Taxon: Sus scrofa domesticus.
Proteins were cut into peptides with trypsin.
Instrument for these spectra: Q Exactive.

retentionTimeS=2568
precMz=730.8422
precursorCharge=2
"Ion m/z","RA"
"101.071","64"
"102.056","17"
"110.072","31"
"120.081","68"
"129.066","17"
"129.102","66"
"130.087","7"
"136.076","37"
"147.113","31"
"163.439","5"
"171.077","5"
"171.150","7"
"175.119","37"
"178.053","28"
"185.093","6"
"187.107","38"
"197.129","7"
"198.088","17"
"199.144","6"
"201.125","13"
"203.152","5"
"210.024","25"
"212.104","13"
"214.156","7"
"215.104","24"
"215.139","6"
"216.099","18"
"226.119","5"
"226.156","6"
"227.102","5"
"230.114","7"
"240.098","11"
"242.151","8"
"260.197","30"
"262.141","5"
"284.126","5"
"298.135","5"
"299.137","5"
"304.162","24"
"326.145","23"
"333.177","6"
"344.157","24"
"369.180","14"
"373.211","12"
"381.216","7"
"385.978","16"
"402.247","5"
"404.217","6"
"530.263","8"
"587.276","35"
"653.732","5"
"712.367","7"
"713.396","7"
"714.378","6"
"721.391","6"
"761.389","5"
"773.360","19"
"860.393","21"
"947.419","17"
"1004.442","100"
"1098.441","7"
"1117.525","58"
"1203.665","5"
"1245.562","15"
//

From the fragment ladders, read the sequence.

Neutral precursor mass: 1459.670 Da, from m/z 730.8422 at charge 2+.

y ladder (C-terminus first), start = water + proton (19.018):
y1 175.119: +156.101 = R
y2 304.162: +129.043 = E
y4 530.263: +226.101 = tentatively E + P, order unknown
y5 587.276: +57.013 = G
y6 773.360: +186.084 = W
y7 860.393: +87.033 = S
y8 947.419: +87.026 = S
y9 1004.442: +57.023 = G
y10 1117.525: +113.083 = L/I
Difference between MH+ and the last y ion: 343.15 = unidentified residues

b-ion ladder, read starting at the N-terminus, from a single proton (1.007):
b2 216.099: +215.092 = tentatively N + T, or Q + S, order unknown
b3 344.157: +128.058 = Q

These steps get as far as <gap 215.092>QLGSSWG<gap 226.101>ER, leaving the gaps open. Each L may be isoleucine.

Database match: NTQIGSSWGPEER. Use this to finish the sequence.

NT accounts for the 215.092 gap (calc. 215.091).
PE accounts for the 226.101 gap (calc. 226.095).
Peptide mass: 1459.669 Da (calculated).

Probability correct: 99%
Peak annotations:
immonium Q	101.071
immonium E	102.056
y1	175.119
b2-H2O	198.088
b2	216.099
int(GPE)	284.126
y2	304.162
b3-H2O	326.145
b3	344.157
y4	530.263
y5	587.276
y6	773.360
y7	860.393
y8	947.419
y9	1004.442
y10	1117.525